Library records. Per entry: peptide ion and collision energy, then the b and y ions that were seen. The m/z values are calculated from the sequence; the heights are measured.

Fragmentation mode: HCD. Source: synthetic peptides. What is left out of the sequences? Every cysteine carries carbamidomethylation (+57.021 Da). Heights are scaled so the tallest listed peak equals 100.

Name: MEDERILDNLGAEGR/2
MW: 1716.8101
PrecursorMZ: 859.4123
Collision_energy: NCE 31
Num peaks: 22
175.1190 7 y1
232.1404 18 y2
261.0904 1 b2
376.1173 1 b3
432.2201 1 y4
489.2416 4 y5
607.3360 14 y11²⁺
661.2610 4 b5
671.8573 100 y12²⁺
716.3686 48 y7
729.3708 16 y13²⁺
793.8921 2 y14²⁺
831.3955 7 y8
887.4291 3 b7
944.4796 9 y9
1002.4561 44 b8
1057.5636 8 y10
1116.4990 4 b9
1229.5830 3 b10
1357.6416 1 b12
1486.6842 7 b13
1543.7057 2 b14

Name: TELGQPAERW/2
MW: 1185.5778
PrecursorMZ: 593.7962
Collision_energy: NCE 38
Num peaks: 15
205.0972 2 y1
231.0975 64 b2
329.6690 3 y5²⁺
344.1816 9 b3
361.1983 10 y2
401.2031 3 b4
490.2408 3 y3
529.2617 1 b5
561.2780 6 y4
658.3307 100 y5
786.3893 6 y6
826.3941 6 b8
843.4108 50 y7
956.4948 35 y8
1085.5375 1 y9

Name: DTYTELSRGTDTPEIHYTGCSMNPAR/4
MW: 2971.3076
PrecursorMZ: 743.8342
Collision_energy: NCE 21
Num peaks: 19
217.0819 35 b2
380.1452 5 b3
457.2518 8 y4
481.1929 12 b4
544.9135 4 y14³⁺
562.7646 7 b10²⁺
670.8019 13 b12²⁺
675.3243 5 y6
703.8188 6 y12²⁺
723.3196 4 b6
750.6724 24 y20³⁺
788.3671 35 y21³⁺
816.8665 23 y14²⁺
831.3813 46 y22³⁺
865.0638 79 y23³⁺
867.3903 13 y15²⁺
919.4183 100 y24³⁺
924.9038 9 y16²⁺
1003.9384 6 y18²⁺

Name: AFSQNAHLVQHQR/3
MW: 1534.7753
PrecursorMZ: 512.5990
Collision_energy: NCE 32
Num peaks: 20
175.1190 7 y1
219.1128 12 b2
220.6219 1 y3²⁺
303.1775 5 y2
306.1448 1 b3
334.1854 1 y5²⁺
390.7274 2 y6²⁺
440.2365 10 y3
459.2568 13 y7²⁺
494.7754 6 y8²⁺
551.7969 14 y9²⁺
568.2950 15 y4
615.8262 6 y10²⁺
659.3422 100 y11²⁺
667.3634 21 y5
732.8763 8 y12²⁺
780.4475 19 y6
917.5064 13 y7
988.5435 4 y8
1102.5864 5 y9

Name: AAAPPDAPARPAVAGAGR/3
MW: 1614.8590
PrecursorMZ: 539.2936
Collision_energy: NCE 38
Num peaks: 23
143.0815 19 b2
175.1190 8 y1
214.1186 4 b3
232.1404 1 y2
303.1775 1 y3
311.1714 1 b4
349.7008 1 y8²⁺
360.1990 2 y4
427.7514 1 y9²⁺
431.2361 3 y5
463.2700 1 y10²⁺
511.7963 21 y11²⁺
530.3045 1 y6
547.3149 100 y12²⁺
601.3416 1 y7
604.8284 29 y13²⁺
628.8409 5 b14²⁺
653.3547 80 y14²⁺
692.8702 1 b16²⁺
698.3944 13 y8
701.8811 29 y15²⁺
737.3997 7 y16²⁺
772.9182 1 y17²⁺

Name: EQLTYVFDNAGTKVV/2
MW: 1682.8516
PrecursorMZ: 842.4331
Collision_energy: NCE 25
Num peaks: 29
217.1547 13 y2
258.1085 87 b2
345.2496 16 y3
371.1925 36 b3
446.2973 7 y4
472.2402 21 b4
503.3188 22 y5
574.3559 10 y6
606.8166 2 y11²⁺
635.3035 12 b5
657.3405 2 y12²⁺
688.3988 18 y7
713.8824 2 y13²⁺
734.3594 34 b13²⁺
734.3719 34 b6
783.8936 12 b14²⁺
803.4258 32 y8
881.4404 4 b7
950.4942 100 y9
996.4673 6 b8
1049.5626 82 y10
1110.5103 2 b9
1181.5474 4 b10
1212.6259 63 y11
1238.5688 2 b11
1313.6736 59 y12
1339.6165 3 b12
1426.7577 34 y13
1467.7114 1 b13

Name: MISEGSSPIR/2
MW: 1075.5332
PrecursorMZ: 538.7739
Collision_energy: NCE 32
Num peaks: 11
175.1190 5 y1
245.1318 14 b2
288.2030 1 y2
332.1638 4 b3
385.2558 4 y3
472.2878 4 y4
559.3198 5 y5
616.3413 26 y6
745.3839 13 y7
832.4159 100 y8
945.5000 8 y9

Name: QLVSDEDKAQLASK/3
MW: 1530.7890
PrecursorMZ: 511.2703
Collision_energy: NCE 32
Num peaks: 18
147.1128 35 y1
234.1448 22 y2
242.1499 7 b2
305.1819 12 y3
341.2183 3 b3
373.2320 7 y7²⁺
418.2660 8 y4
430.7455 14 y8²⁺
493.7431 3 b9²⁺
495.2667 13 y9²⁺
546.3246 6 y5
552.7802 24 y10²⁺
596.2962 100 y11²⁺
617.3617 27 y6
645.8304 36 y12²⁺
702.3724 5 y13²⁺
860.4836 6 y8
1191.5852 4 y11

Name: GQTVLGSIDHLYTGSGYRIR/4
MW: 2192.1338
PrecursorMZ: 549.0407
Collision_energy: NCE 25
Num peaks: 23
175.1190 1 y1
186.0873 23 b2
287.1350 9 b3
386.2034 3 b4
441.5703 2 y11³⁺
479.9126 2 y12³⁺
499.2875 2 b5
517.6073 2 y13³⁺
536.7803 6 y9²⁺
546.6180 5 y14³⁺
565.6251 57 y15³⁺
593.3224 4 y10²⁺
603.3198 100 y16³⁺
636.3427 39 y17³⁺
661.8518 7 y11²⁺
670.0252 64 y18³⁺
693.3566 1 b13²⁺
712.7114 2 y19³⁺
719.3653 8 y12²⁺
775.9073 4 y13²⁺
819.4233 4 y14²⁺
847.9341 28 y15²⁺
904.4761 27 y16²⁺

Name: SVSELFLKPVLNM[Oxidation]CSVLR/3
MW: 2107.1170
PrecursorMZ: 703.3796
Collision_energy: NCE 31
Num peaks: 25
175.1190 21 y1
187.1077 78 b2
274.1397 18 b3
288.2030 5 y2
387.2714 3 y3
403.1823 12 b4
448.2099 11 y7²⁺
474.3035 14 y4
516.2664 5 b5
602.8125 50 y10²⁺
634.3341 31 y5
663.3348 4 b6
666.8600 45 y11²⁺
723.4020 18 y12²⁺
781.3695 14 y6
796.9362 31 y13²⁺
853.4782 18 y14²⁺
895.4124 28 y7
917.9995 5 y15²⁺
961.5156 37 y16²⁺
1008.4965 14 y8
1100.6350 4 b10
1107.5649 4 y9
1204.6177 100 y10
1332.7126 12 y11

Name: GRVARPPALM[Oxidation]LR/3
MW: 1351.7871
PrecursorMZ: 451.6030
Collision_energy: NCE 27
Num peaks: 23
175.1190 43 y1
214.1299 19 b2
270.6719 94 b5²⁺
274.6649 4 y4²⁺
288.2030 11 y2
313.1983 4 b3
319.1983 3 b6²⁺
358.7098 7 y6²⁺
384.2354 13 b4
403.2432 31 b8²⁺
407.2362 100 y7²⁺
435.2384 11 y3
459.7852 36 b9²⁺
485.2867 5 y8²⁺
520.8053 47 y9²⁺
533.3029 51 b10²⁺
540.3365 18 b5
548.3225 27 y4
570.3395 94 y10²⁺
589.8450 41 b11²⁺
619.3596 20 y5
716.4124 19 y6
813.4651 23 y7

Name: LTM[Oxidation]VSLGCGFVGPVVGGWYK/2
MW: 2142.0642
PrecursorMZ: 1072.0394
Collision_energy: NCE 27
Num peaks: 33
147.1128 4 y1
215.1390 2 b2
310.1761 15 y2
362.1744 34 b3
461.2428 20 b4
496.2554 5 y3
548.2748 16 b5
553.2769 9 y4
610.2984 62 y5
661.3589 10 b6
709.3668 23 y6
718.3804 8 b7
808.4352 3 y7
841.9216 3 y16²⁺
878.4110 7 b8
891.4558 3 y17²⁺
905.4880 25 y8
935.4325 4 b9
962.5094 100 y9
964.9735 4 y18²⁺
1061.5779 36 y10
1082.5009 11 b10
1181.5693 13 b11
1208.6462 11 y11
1238.5908 7 b12
1265.6677 33 y12
1425.6984 25 y13
1434.7119 3 b14
1482.7198 78 y14
1533.7804 4 b15
1595.8040 24 y15
1682.8359 30 y16
1781.9043 7 y17

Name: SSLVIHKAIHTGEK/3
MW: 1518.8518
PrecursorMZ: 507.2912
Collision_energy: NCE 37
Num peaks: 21
147.1128 94 y1
175.0713 35 b2
276.1554 9 y2
286.1454 7 y5²⁺
288.1554 23 b3
333.1768 29 y3
387.2238 7 b4
434.2245 52 y4
442.2534 9 y8²⁺
510.7829 100 y9²⁺
567.3250 32 y10²⁺
571.2834 48 y5
616.8591 22 y11²⁺
673.4012 11 y12²⁺
684.3675 25 y6
687.3804 10 b13²⁺
716.9172 11 y13²⁺
755.4046 70 y7
883.4996 82 y8
1020.5585 31 y9
1133.6426 9 y10